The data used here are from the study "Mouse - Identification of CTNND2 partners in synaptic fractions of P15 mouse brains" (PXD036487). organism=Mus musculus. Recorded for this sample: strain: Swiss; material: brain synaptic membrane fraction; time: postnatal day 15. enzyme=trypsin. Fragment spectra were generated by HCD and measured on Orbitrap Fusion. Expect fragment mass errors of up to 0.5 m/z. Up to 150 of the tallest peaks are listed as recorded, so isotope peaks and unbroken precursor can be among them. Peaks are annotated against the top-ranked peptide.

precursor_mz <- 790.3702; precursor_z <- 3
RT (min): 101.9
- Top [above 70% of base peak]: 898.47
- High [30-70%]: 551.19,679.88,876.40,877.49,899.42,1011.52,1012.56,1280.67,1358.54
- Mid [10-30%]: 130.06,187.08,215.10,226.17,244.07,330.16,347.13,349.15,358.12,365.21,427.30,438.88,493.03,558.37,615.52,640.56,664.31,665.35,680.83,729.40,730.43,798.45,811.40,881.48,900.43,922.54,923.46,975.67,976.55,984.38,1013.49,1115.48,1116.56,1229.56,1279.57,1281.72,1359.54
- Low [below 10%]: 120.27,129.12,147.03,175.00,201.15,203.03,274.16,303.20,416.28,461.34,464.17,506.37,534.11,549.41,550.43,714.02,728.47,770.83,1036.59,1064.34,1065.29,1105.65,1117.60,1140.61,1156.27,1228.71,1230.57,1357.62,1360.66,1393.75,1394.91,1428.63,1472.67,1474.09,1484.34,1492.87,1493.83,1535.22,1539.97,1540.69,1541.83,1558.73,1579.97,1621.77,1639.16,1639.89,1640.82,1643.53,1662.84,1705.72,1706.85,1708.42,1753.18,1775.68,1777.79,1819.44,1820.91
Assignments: 120.27: immonium F, 129.12: y_1-H2O, 130.06: y_1-NH3, 147.03: y_1, 175.00: a_2 or y_3^2, 203.03: b_2, 349.15: y_3, 464.17: y_4, 506.37: y_9^2 or b_4, 551.19: y_5, 558.37: b_9^2, 615.52: b_10^2, 664.31: y_6, 665.35: y_6+i, 770.83: b_13-H2O^2, 798.45: b_6, 811.40: y_7, 881.48: b_7-H2O or y_8-NH3, 898.47: y_8, 1011.52: y_9, 1012.56: b_8, 1013.49: b_8+i, 1115.48: b_9, 1116.56: b_9+i, 1140.61: y_10, 1229.56: b_10, 1230.57: b_10+i, 1357.62: y_12, 1358.54: b_11, 1359.54: b_11+i, 1540.69: b_13-H2O, 1558.73: b_13, 1705.72: b_14
Sequences that fit:
1. MAFRYETLCNELSFLSDAMK (99%)
Mods: none
Molecular formula: C104H161N25O32S3
Calculated mass: 2368.0902 Da
Mass error: -0.6 ppm
Explained intensity: 43%
Protein's organism: Mus musculus
Measured neutral mass: 2368.089 Da